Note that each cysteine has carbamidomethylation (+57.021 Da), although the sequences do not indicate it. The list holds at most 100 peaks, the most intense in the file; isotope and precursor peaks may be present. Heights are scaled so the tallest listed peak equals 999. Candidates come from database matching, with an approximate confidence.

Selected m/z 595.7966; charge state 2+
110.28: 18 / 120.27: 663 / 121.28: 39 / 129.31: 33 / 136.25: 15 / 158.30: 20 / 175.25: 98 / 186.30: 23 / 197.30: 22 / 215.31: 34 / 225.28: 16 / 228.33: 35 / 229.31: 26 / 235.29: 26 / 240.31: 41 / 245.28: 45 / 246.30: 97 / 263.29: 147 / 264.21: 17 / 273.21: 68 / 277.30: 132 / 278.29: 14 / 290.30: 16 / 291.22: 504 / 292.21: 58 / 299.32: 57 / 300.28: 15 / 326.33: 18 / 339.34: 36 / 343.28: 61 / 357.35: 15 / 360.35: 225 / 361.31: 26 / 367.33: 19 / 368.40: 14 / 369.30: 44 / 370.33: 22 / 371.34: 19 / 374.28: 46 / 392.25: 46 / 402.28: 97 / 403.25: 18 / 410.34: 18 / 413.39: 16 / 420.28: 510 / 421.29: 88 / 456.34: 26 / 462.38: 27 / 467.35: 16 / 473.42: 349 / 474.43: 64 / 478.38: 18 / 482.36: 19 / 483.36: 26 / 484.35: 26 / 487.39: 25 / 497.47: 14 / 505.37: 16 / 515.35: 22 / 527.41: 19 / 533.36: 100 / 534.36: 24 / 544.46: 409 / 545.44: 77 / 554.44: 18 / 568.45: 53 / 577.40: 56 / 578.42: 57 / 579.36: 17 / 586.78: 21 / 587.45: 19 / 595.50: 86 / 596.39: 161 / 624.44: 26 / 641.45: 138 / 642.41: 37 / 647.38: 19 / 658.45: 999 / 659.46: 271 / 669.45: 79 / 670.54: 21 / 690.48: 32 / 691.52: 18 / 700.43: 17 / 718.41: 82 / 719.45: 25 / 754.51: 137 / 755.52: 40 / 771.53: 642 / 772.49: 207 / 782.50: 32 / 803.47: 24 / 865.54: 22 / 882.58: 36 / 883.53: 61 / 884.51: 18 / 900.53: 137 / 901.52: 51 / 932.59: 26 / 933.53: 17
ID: [+27.9949]-DFELNALNAR
Certainty: likely
Lower-ranked matches: none
Measured neutral mass: 1189.579 Da
Fragment assignments: y6+ at 658.45, imm F at 120.27, y7+ at 771.53, b3+ at 420.28, b2+ at 291.22, y5+ at 544.46, y4+ at 473.42, y6+ 13C at 659.46, y3+ at 360.35, y7+ 13C at 772.49, a2+ at 263.29, y6-NH3+ at 641.45, y8+ at 900.53, y7-NH3+ at 754.51, b4+ at 533.36, y1+ at 175.25, b3-H2O+ at 402.28, y2+ at 246.30, b3+ 13C at 421.29, b6+ at 718.41, y5+ 13C at 545.44, b2-H2O+ at 273.21, y4+ 13C at 474.43, y3-NH3+ at 343.28, y8+ 13C at 901.52, a3+ at 392.25, y7-NH3+ 13C at 755.52, y6-NH3+ 13C at 642.41, y8-H2O+ at 882.58, a6+ at 690.48, y4-NH3+ at 456.34, y3+ 13C at 361.31, b6+ 13C at 719.45, a7+ at 803.47, b4+ 13C at 534.36, b4-H2O+ at 515.35, y1-NH3+ at 158.30, b3-H2O+ 13C at 403.25

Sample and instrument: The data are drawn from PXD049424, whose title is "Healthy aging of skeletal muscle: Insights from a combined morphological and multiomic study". Biological source: Homo sapiens. The sample: material: skeletal muscle biopsy; clinical group: healthy (no neuromuscular disorder); extract: whole tissue protein lysate, tryptic digest. Digested with trypsin. Acquired on Orbitrap Fusion Lumos with HCD. Expect fragment mass errors of up to 0.5 m/z.